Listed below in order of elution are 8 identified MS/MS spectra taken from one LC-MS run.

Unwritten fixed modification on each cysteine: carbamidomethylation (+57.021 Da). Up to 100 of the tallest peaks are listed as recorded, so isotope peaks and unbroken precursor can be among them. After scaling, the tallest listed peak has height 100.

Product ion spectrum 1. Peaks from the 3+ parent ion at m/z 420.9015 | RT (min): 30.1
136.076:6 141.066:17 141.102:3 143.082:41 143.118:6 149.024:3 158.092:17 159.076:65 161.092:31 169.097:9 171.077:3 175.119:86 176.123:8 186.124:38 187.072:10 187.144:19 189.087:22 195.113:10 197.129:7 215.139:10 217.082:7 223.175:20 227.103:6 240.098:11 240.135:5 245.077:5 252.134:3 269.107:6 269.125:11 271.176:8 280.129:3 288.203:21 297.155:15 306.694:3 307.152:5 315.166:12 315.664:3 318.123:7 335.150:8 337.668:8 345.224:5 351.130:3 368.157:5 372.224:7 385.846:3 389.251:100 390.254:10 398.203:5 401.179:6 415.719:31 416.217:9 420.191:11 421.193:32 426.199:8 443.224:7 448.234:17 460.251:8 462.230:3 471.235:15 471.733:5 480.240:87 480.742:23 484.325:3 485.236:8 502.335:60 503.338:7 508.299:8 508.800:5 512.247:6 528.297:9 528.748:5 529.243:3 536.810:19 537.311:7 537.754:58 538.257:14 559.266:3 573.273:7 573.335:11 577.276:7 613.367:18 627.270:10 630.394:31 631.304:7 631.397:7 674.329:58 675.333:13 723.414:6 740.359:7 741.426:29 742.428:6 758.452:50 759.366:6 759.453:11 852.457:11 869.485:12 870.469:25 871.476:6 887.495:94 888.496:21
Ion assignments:
  141.066 int(TG-H2O)
  158.092 y(1)-NH3
  159.076 int(TG)
  161.092 a(2)
  171.077 b(2)-H2O
  175.119 y(1)
  176.123 y(1) iso1
  186.124 y(3)-H2O^2+
  187.144 int(IT-CO)
  189.087 b(2)
  197.129 int(IT-H2O)
  215.139 int(IT)
  271.176 y(2)-NH3
  288.203 y(2)
  297.155 int(GKE-H2O)
  306.694 y(5)-H2O^2+
  307.152 b(6)-H2O^2+
  315.166 int(GKE)
  372.224 y(3)-NH3
  389.251 y(3)
  390.254 y(3) iso1
  416.217 int(TGKE)
  443.224 int(GKEQ)
  484.325 y(4)-H2O
  485.236 b(5)-H2O
  502.335 y(4)
  503.338 y(4) iso1
  508.299 y(8)^2+
  508.800 y(8)^2+ iso1
  528.297 y(9)-NH3^2+
  536.810 y(9)^2+
  537.311 y(9)^2+ iso1
  613.367 y(5)-NH3
  630.394 y(5)
  631.304 b(6)
  631.397 y(5) iso1
  741.426 y(6)-NH3
  742.428 y(6)-NH3 iso1
  758.452 y(6)
  759.366 b(7)
  759.453 y(6) iso1
  869.485 y(7)-H2O
  870.469 y(7)-NH3
  871.476 y(7)-NH3 iso1
  887.495 y(7)
  888.496 y(7) iso1
Interpretation: STGKEQQITIR
ID confidence: very strong, 99%
Elemental formula: C52H93N17O19
Theoretical neutral mass: 1259.6834 Da

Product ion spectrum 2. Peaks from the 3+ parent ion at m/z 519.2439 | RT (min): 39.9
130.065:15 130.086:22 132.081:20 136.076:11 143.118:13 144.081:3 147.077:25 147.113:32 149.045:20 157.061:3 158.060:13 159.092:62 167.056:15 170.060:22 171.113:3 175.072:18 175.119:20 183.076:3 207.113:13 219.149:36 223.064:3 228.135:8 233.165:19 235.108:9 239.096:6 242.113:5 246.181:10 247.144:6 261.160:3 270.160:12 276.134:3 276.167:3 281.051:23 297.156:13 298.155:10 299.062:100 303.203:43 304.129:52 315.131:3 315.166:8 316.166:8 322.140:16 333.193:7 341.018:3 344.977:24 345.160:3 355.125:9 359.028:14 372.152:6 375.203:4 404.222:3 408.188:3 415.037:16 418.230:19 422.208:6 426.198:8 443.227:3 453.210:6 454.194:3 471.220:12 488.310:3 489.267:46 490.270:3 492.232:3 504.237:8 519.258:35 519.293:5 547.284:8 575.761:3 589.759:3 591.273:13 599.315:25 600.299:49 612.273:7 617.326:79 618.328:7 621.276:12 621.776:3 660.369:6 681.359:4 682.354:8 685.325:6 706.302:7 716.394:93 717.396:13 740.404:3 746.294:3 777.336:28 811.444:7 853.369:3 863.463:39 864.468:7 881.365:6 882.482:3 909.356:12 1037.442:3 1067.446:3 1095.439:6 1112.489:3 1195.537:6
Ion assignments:
  130.086 y(1)-NH3
  136.076 Imm-Y
  147.113 y(1)
  159.092 Imm-W
  298.155 b(2)-NH3
  333.193 y(2)
  492.232 y(7)^2+
  612.273 b(9)^2+
  621.276 y(9)^2+
  621.776 y(9)^2+ iso1
  685.325 y(10)^2+
  1112.489 y(8)
Interpretation: WKEEERDSYWK
ID confidence: strong, 90%
Elemental formula: C71H98N18O22
Theoretical neutral mass: 1554.7103 Da
Source protein: Oxysterol-binding protein 8 (KK1_033589, A0A151RQT9)
Taxon: Cajanus cajan

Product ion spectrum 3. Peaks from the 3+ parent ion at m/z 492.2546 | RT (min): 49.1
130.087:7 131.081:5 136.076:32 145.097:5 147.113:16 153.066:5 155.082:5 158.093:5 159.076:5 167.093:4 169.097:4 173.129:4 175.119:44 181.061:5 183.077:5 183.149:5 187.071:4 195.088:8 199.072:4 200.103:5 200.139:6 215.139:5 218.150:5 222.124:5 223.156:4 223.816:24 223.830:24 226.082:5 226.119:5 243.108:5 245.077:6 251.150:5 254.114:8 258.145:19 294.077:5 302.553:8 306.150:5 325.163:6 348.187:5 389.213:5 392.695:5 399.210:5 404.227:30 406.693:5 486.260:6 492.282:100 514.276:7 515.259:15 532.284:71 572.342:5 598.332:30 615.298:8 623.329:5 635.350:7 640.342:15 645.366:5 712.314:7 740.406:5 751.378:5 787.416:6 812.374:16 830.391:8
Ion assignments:
  131.081 int(SA-CO)
  158.093 y(1)-NH3
  159.076 int(SA)
  175.119 y(1)
  215.139 int(TL)
  245.077 int(ED)
  258.145 b(2)
  404.227 y(4)
  406.693 b(7)-H2O^2+
  486.260 b(4)
  514.276 y(5)-H2O
  515.259 y(5)-NH3
  532.284 y(5)
  615.298 b(5)
  645.366 y(6)
  712.314 b(6)-NH3
  812.374 b(7)-H2O
  830.391 b(7)
Interpretation: KEDLENTLQSAAR
ID confidence: very strong, 99%
Elemental formula: C60H103N19O24
Theoretical neutral mass: 1473.7423 Da
Source protein: Protein TIC 22-like, chloroplastic (KK1_040472, A0A151R724)
Taxon: Cajanus cajan

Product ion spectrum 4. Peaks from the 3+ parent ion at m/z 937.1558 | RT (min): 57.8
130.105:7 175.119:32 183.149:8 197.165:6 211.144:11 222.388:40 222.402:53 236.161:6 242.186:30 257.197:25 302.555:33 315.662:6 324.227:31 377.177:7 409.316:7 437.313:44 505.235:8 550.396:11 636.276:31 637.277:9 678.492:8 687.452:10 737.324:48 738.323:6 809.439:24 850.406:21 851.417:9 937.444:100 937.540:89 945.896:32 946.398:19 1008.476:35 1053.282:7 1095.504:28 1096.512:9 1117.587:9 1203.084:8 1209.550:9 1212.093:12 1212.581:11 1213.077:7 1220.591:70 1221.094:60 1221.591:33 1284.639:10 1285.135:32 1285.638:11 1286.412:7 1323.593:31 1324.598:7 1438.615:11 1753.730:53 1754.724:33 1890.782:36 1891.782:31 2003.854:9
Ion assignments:
  175.119 y(1)
  183.149 int(PI-CO)
  211.144 int(PI)
  242.186 b(2)
  257.197 int(KK)
  324.227 int(PIL)
  377.177 y(3)
  437.313 int(PILL)
  505.235 y(4)
  550.396 int(PILLI)
  636.276 y(5)
  637.277 y(5) iso1
  687.452 int(PILLIH)
  737.324 y(6)
  738.323 y(6) iso1
  850.406 y(7)
  851.417 y(7) iso1
  945.896 y(17)^2+
  946.398 y(17)^2+ iso1
  1008.476 y(9)
  1095.504 y(10)
  1096.512 y(10) iso1
  1209.550 y(11)
  1220.591 y(22)^2+
  1221.094 y(22)^2+ iso1
  1221.591 y(22)^2+ iso2
  1284.639 y(23)^2+
  1323.593 y(12)
  1324.598 y(12) iso1
  1438.615 y(13)
  1753.730 y(16)
  1754.724 y(16) iso1
  1890.782 y(17)
  1891.782 y(17) iso1
  2003.854 y(18)
Interpretation: IKKPILLIHGEEDNNSGTLTMQSDR
ID confidence: very strong, 99%
Elemental formula: C119H201N35O41S
Theoretical neutral mass: 2808.4440 Da
Source protein: Probable glutamyl endopeptidase, chloroplastic (KK1_030772, A0A151RYR0)
Taxon: Cajanus cajan

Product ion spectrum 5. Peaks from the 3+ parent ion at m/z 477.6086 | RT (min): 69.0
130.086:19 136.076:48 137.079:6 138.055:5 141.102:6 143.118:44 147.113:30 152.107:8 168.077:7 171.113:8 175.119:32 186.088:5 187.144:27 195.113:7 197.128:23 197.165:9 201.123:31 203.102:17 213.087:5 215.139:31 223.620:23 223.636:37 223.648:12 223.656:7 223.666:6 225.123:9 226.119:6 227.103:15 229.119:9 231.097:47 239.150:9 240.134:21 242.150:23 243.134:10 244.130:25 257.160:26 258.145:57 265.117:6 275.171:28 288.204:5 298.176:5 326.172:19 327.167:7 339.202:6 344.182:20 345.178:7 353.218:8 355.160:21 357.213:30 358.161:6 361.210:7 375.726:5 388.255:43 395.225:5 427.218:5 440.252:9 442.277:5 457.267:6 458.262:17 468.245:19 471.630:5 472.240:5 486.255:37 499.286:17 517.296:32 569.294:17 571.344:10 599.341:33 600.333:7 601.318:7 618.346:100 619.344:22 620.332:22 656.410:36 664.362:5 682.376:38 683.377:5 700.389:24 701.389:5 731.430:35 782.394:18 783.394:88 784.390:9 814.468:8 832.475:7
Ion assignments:
  130.086 y(1)-NH3
  147.113 y(1)
  187.144 int(LT-CO)
  197.128 int(LT-H2O)
  201.123 int(DI-CO)
  203.102 int(TE-CO)
  213.087 int(TE-H2O)
  215.139 int(LT)
  225.123 int(IE-H2O)
  226.119 b(2)-H2O
  227.103 b(2)-NH3
  229.119 int(DI)
  231.097 int(TE)
  242.150 int(LQ)
  243.134 int(IE)
  244.130 b(2)
  257.160 y(2)-H2O
  258.145 y(2)-NH3
  275.171 y(2)
  326.172 int(ELT-H2O)
  339.202 b(3)-H2O
  344.182 int(ELT)
  357.213 b(3)
  358.161 int(DIE)
  388.255 y(3)
  457.267 int(IELT)
  458.262 a(4)
  468.245 b(4)-H2O
  472.240 int(TELQ)
  486.255 b(4)
  499.286 y(4)-H2O
  517.296 y(4)
  571.344 a(5)
  599.341 b(5)
  600.333 y(5)-H2O
  601.318 y(5)-NH3
  618.346 y(5)
  619.344 y(5) iso1
  682.376 b(6)-H2O
  683.377 b(6)-H2O iso1
  700.389 b(6)
  701.389 b(6) iso1
  731.430 y(6)
  814.468 y(7)-H2O
  832.475 y(7)
Interpretation: KDIELTLTELQK
ID confidence: very strong, 99%
Elemental formula: C63H111N15O22
Theoretical neutral mass: 1429.8028 Da
Source protein: ATP synthase subunit gamma (KK1_032639, A0A151RTF5)
Taxon: Cajanus cajan

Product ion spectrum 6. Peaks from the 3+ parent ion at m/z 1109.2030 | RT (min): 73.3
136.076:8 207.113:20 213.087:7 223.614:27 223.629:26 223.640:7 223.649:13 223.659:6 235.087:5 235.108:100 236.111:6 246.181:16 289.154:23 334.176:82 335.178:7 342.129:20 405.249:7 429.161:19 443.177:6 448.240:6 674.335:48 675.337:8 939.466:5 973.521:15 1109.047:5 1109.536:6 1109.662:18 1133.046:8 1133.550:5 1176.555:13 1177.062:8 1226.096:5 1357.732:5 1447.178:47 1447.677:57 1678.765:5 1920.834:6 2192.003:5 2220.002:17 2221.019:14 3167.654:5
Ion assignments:
  136.076 Imm-Y
  207.113 a(2)
  213.087 int(PD)
  235.108 b(2)
  236.111 b(2) iso1
  246.181 y(2)
  334.176 b(3)
  335.178 b(3) iso1
  342.129 int(PDE)
  429.161 int(PESD)
  443.177 int(PDET)
  448.240 y(4)
  674.335 y(6)
  675.337 y(6) iso1
  939.466 y(18)^2+
  973.521 y(9)
  1133.046 y(22)^2+
  1133.550 y(22)^2+ iso1
  1176.555 y(23)^2+
  1177.062 y(23)^2+ iso1
  1226.096 y(24)^2+
  1357.732 y(12)
  1447.178 y(28)^2+
  1447.677 y(28)^2+ iso1
Interpretation: YAVVPDETVSGQTTSSSSGDRLDISVPESDVK
ID confidence: strong, 90%
Elemental formula: C139H225N37O57
Theoretical neutral mass: 3324.5845 Da
Source protein: E3 ubiquitin-protein ligase HERC4 (KK1_030914, A0A151RY49)
Taxon: Cajanus cajan

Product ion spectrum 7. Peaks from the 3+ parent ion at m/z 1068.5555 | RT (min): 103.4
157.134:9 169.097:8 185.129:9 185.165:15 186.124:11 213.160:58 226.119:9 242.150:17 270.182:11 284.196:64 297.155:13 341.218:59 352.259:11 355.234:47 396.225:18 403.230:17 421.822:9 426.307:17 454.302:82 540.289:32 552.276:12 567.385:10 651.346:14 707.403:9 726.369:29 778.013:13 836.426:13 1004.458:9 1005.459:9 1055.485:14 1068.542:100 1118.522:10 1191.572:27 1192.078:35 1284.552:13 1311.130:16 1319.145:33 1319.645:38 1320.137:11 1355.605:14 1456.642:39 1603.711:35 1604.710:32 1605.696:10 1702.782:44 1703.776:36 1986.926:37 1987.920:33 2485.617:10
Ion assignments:
  157.134 int(IA-CO)
  169.097 int(PA)
  185.129 int(IA)
  185.165 a(2)
  186.124 y(2)-H2O
  213.160 b(2)
  226.119 int(PGA)
  242.150 int(AIG)
  284.196 b(3)
  297.155 int(PGAA)
  355.234 int(IAIG)
  396.225 int(PGAAV)
  403.230 y(4)
  426.307 a(5)
  454.302 b(5)
  540.289 y(5)
  567.385 b(6)
  726.369 y(6)
  1055.485 y(9)
  1191.572 y(23)^2+
  1192.078 y(23)^2+ iso1
  1284.552 y(11)
  1319.145 y(26)^2+
  1319.645 y(26)^2+ iso1
  1320.137 y(26)^2+ iso2
  1355.605 y(12)
  1456.642 y(13)
  1603.711 y(14)
  1604.710 y(14) iso1
  1702.782 y(15)
  1703.776 y(15) iso1
  1986.926 y(18)
  1987.920 y(18) iso1
Interpretation: VIAIGLPASPGAAVGQVVFTANDAEEWHAQGK
ID confidence: strong, 90%
Elemental formula: C144H223N39O44
Theoretical neutral mass: 3202.6411 Da
Source protein: Pyruvate, phosphate dikinase (KK1_004445, A0A151STM8)
Taxon: Cajanus cajan

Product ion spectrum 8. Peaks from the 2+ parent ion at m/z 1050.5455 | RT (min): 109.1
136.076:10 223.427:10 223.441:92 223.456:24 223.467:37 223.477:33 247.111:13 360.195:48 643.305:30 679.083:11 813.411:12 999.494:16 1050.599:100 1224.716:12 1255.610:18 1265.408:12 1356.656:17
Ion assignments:
  136.076 Imm-Y
  360.195 b(3)
  643.305 y(5)
  813.411 y(7)
  999.494 y(8)
  1255.610 y(11)
  1356.656 y(12)
Interpretation: IVM(ox)IGTLTGAQWGIYDAFK
ID confidence: strong, 90%
Elemental formula: C98H150N22O27S
Theoretical neutral mass: 2099.0761 Da
Source protein: Phosphate carrier protein, mitochondrial (KK1_018143, A0A151T982)
Taxon: Cajanus cajan

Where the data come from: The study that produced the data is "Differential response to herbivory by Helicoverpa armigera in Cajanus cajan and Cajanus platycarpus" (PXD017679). Sample from Cajanus cajan. Peptides were generated by digestion with trypsin. Instrument = Q Exactive HF.